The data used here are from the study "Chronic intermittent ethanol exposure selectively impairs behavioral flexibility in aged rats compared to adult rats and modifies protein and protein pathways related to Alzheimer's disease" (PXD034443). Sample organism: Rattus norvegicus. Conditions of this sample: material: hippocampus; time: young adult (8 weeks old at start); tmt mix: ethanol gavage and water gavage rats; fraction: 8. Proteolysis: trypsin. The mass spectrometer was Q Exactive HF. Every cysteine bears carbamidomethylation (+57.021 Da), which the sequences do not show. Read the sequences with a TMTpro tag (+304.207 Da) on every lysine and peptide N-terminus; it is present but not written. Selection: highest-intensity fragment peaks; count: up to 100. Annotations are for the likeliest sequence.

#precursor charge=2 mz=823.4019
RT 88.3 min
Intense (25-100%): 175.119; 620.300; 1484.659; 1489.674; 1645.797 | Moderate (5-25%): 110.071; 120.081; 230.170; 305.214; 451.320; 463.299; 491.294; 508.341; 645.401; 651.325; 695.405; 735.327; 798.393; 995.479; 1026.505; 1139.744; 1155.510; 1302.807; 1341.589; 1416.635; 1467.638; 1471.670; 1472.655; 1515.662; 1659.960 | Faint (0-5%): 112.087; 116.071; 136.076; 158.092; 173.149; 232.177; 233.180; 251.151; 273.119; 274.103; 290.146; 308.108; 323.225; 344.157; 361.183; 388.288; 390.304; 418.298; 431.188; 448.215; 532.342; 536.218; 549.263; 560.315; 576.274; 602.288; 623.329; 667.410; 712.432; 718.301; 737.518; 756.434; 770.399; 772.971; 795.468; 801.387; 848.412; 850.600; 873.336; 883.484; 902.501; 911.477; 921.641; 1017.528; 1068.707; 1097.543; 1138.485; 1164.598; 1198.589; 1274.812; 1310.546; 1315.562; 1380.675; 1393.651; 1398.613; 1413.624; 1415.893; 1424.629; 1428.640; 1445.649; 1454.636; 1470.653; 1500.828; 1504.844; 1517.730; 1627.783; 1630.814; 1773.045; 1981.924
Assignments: imm. R-NH3 112.087; imm. F 120.081; y1-NH3+ 158.092; y1+ 175.119; y2-NH3+ 273.119; int SAD 274.103; y2+ 290.146; whole tag 305.214; y3-NH3+ 344.157; y3+ 361.183; y4-NH3+ 431.188; y4+ 448.215; a1+ 463.299; b1+ 491.294; int CFLD 536.218; y5+ 549.263; y6-H2O+ 602.288; y6+ 620.300; a2+ 623.329; b2+ 651.325; y7-NH3+ 718.301; y7+ 735.327; a3+ 770.399; b3+ 798.393; y8+ 848.412; a4+ 883.484; b4+ 911.477; y9+ 995.479; b5+ 1026.505; b6+ 1097.543; y10-NH3+ 1138.485; y10+ 1155.510; b7+ 1198.589; parent+ 1645.797
Top hit: WCFLDATSADR - 0.99
PTMs: only the fixed ones
Mass error: +0.1 ppm
Bond coverage: 10 of 10
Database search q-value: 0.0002
Order not fixed by the main ion series: none